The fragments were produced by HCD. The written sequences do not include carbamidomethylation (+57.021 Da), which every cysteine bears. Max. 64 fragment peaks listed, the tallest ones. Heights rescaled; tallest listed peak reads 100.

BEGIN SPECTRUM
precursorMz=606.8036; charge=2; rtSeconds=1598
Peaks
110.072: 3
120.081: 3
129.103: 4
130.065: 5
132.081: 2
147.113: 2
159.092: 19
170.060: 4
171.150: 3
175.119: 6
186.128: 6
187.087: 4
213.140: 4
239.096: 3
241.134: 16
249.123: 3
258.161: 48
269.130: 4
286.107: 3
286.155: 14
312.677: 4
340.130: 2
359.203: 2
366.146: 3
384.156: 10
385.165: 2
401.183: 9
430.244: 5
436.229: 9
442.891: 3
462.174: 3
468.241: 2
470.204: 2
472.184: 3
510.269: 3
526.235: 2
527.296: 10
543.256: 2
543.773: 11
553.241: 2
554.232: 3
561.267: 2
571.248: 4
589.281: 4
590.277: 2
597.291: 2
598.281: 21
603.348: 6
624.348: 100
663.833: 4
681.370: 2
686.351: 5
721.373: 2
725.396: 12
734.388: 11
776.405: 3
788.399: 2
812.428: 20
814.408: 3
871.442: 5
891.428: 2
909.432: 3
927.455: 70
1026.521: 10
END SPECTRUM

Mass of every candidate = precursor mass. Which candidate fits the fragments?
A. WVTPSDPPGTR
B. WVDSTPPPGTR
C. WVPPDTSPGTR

B
The b and y ions that match come to 6 for A, 11 for B and 5 for C.

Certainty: 0.99
Labelled peaks:
175.119: y1+
430.244: y4+
527.296: y5+
624.348: y6+
312.677: y6++
725.396: y7+
812.428: y8+
927.455: y9+
1026.521: y10+
286.155: b2+
401.183: b3+
510.269: y5-NH3+
470.204: b4-H2O+
571.248: b5-H2O+
258.161: a2+
159.092: immonium W